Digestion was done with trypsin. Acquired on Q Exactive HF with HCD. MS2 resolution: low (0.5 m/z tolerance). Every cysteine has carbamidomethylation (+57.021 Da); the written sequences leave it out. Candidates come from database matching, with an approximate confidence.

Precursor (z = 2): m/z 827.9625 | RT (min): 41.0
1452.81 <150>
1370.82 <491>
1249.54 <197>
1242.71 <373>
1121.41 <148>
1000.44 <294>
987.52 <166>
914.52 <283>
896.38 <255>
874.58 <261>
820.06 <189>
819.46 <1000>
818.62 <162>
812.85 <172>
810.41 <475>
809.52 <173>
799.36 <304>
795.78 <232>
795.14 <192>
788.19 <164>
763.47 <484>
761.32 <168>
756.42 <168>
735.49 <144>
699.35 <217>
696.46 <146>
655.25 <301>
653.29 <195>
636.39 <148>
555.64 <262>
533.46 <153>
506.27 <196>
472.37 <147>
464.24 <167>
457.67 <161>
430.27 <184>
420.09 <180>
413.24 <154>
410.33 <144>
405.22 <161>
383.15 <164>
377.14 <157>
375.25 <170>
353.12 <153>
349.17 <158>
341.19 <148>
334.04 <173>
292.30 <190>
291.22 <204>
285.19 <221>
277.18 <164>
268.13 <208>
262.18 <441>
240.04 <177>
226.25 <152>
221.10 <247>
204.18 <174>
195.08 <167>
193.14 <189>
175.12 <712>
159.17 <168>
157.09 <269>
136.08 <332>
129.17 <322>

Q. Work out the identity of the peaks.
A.
y1 +R: 175.12
y3 +SL: 375.25
y10: 1000.44
y14: 1370.82
b2 +RQ: 285.19
b6: 655.25
b7 +T: 756.42
b9 +AS: 914.52
b10++ +P: 506.27
y1-H2O: 157.09
b2-NH3: 268.13
b8-H2O: 809.52
b8-NH3: 810.41
b9-H2O: 896.38
a1: 129.17
a15: 1452.81
parent-H2O++: 819.46

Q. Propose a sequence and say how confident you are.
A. RQGLAETASPVAVSLR, 98%